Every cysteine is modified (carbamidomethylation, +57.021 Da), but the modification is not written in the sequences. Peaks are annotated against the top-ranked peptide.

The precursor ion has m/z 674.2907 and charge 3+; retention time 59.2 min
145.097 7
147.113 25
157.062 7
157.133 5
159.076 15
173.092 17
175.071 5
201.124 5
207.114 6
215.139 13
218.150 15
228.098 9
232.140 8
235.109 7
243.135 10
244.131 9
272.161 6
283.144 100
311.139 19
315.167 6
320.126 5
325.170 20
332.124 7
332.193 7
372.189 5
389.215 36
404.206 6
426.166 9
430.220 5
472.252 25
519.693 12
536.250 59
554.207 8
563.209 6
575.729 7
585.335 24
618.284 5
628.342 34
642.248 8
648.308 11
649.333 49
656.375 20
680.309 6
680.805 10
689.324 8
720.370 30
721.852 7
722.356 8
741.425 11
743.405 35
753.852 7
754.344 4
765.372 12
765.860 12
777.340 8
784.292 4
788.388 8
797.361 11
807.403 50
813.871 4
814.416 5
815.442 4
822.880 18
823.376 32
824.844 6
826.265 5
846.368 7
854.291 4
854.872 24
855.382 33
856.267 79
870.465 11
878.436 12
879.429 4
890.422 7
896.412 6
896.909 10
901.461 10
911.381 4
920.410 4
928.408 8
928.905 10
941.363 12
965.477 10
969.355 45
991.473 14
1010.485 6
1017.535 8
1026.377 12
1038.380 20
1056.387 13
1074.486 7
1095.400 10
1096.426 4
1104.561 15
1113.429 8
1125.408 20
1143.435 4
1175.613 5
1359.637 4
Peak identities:
- 147.113: y_1
- 157.062: int SS-H2O
- 159.076: int SA
- 175.071: int SS
- 201.124: y_2-NH3
- 207.114: int SF-CO
- 218.150: y_2
- 235.109: int SF
- 272.161: int SAI
- 283.144: a_2
- 311.139: b_2
- 315.167: y_3-NH3
- 325.170: y_6(2+)
- 332.193: y_3
- 372.189: y_4-NH3
- 389.215: y_4
- 404.206: y_8(2+)
- 426.166: b_3
- 472.252: y_5-CH4SO
- 536.250: y_5
- 585.335: y_6-CH4SO
- 649.333: y_6
- 656.375: y_7-CH4SO
- 720.370: y_7
- 743.405: y_8-CH4SO
- 807.403: y_8
- 856.267: b_7
- 878.436: y_9
- 941.363: a_8
- 965.477: y_10
- 969.355: b_8
- 1038.380: b_9-H2O
- 1056.387: b_9
- 1125.408: b_10-H2O
Likeliest peptide: YFDSFGDLSSASAIM(ox)GNAK and an aluminium ion in place of three protons (+23.958 Da), position not fixed by the fragments
Match confidence: 90%
Alternative assignments: -
Measured neutral mass: 2019.850 Da

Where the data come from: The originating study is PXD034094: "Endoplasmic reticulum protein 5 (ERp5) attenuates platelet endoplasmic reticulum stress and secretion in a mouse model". Sample from Mus musculus. Recorded for this sample: genotype: wild type; material: platelet releasate; treatment: thrombin 0.5 U/ml; time: 5 min; sex: male. The proteins had been digested by trypsin. Mass spectrometer: Q Exactive HF. Fragmentation method: HCD.